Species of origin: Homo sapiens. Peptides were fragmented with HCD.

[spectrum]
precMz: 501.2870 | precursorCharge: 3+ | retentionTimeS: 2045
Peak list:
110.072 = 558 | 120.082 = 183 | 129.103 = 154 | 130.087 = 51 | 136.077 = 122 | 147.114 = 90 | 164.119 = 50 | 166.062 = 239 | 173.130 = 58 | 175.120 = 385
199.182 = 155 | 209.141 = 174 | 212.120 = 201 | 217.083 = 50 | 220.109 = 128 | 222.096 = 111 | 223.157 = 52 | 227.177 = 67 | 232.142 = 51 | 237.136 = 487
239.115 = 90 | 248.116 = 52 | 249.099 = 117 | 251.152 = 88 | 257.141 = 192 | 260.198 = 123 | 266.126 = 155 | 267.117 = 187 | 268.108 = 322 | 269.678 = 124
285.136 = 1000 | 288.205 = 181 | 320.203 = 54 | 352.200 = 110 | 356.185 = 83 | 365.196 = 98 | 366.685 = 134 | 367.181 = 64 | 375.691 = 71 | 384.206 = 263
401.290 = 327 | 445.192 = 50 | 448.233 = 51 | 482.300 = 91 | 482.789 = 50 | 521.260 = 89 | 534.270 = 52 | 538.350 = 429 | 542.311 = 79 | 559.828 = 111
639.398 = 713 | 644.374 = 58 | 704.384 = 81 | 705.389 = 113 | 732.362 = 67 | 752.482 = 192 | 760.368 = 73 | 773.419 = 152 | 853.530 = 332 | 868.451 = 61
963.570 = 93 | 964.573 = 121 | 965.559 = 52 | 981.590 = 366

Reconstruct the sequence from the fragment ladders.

The precursor sits at m/z 501.2870 with charge 3+, so the neutral mass is 1500.839 Da.

y ions read from the C-terminal end; the starting point is water plus a proton (19.018):
y1 175.120: +156.102 = R
y2 288.205: +113.085 = L/I
y3 401.290: +113.085 = L/I
y4 538.350: +137.060 = H
y5 639.398: +101.048 = T
y6 752.482: +113.084 = L/I
y7 853.530: +101.048 = T
y8 981.590: +128.060 = Q
From the final y ion to the whole peptide (MH+): 520.26 = a gap that this step does not resolve

b-ion series, N-terminus onward, starting at 1.007 (a proton):
b2 285.136: +284.129 = a mass that would fit F + H
b3 384.206: +99.070 = V
b4 521.260: +137.054 = H

Reading, N- to C-terminus: <284.129>VHQTLTHLLR (unresolved stretches are given as masses). Any L could be I.

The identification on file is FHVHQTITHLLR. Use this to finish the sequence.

FH accounts for the 284.129 gap (calc. 284.127).
Whole peptide: calculated 1500.831 Da, measured 1500.839.

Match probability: 99%
Fragment ions:
immonium H 110.072
immonium F 120.082
y(1) 175.120
int LL-CO 199.182
int HV-CO 209.141
int HL-CO 223.157
int LL 227.177
int HV 237.136
int TH 239.115
int HL 251.152
a(2) 257.141
int HQ 266.126
y(4)^2 269.678
b(2) 285.136
y(2) 288.205
y(5)^2 320.203
int ITH 352.200
int VHQ 365.196
b(6)-H2O^2 366.685
b(6)-NH3^2 367.181
b(6)^2 375.691
b(3) 384.206
y(3) 401.290
y(8)-NH3^2 482.789
b(4) 521.260
y(4) 538.350
y(9)^2 559.828
y(5) 639.398
b(6)-H2O 732.362
y(6) 752.482
y(7) 853.530
y(8)-NH3 964.573
y(8) 981.590